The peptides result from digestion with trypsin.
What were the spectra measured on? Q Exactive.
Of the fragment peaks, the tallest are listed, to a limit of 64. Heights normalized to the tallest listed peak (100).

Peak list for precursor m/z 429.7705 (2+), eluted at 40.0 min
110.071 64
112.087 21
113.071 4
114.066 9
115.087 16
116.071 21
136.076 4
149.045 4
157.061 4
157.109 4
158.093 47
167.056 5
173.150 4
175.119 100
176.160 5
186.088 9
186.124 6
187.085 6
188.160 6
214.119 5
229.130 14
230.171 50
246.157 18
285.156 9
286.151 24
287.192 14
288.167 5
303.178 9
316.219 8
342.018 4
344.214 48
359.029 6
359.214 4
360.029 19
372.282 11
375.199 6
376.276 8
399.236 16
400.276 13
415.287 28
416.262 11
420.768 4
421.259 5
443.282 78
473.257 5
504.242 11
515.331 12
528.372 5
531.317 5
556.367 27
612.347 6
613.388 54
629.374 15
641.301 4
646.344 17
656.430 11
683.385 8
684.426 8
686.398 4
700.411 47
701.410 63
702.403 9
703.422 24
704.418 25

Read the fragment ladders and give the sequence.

The precursor ion (m/z 429.7705, charge 2+) has a neutral mass of 857.526 Da.

Starting from water plus a proton (19.018), the y series reads from the C-terminus:
y1 175.119: +156.101 = R
y2 246.157: +71.038 = A
y3 303.178: +57.021 = G
y4 416.262: +113.084 = L/I
y5 515.331: +99.069 = V
What is left from the last y ion to MH+: 343.20 = tentatively N, or G + G, after taking off the terminal +229.16

b ions: N-terminus first, starting mass one proton (1.007):
b1 287.192: +286.185 = G with the terminal +229.16
b2 344.214: +57.022 = G
b3 443.282: +99.068 = V
b4 556.367: +113.085 = L/I
b5 613.388: +57.021 = G
b6 684.426: +71.038 = A
Whole peptide (MH+, less water) minus the last b ion: 156.10 = R

The sequence assigned to this spectrum is [TMT6plex]-GGVIGAR, and its computed mass is 857.529 Da. Note that the steps do not separate L from I.

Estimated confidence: confident, 99%
Matched peaks: 112.09 -> imm R-NH3, 157.11 -> y1-H2O, 158.09 -> y1-NH3, 175.12 -> y1, 229.13 -> y2-NH3, 230.17 -> cleaved tag, 246.16 -> y2, 286.15 -> y3-NH3, 287.19 -> b1, 303.18 -> y3, 316.22 -> a2, 344.21 -> b2, 399.24 -> y4-NH3, 415.29 -> a3, 416.26 -> y4, 420.77 -> p-H2O++, 421.26 -> p-NH3++, 443.28 -> b3, 515.33 -> y5, 528.37 -> a4, 556.37 -> b4, 613.39 -> b5, 656.43 -> a6, 684.43 -> b6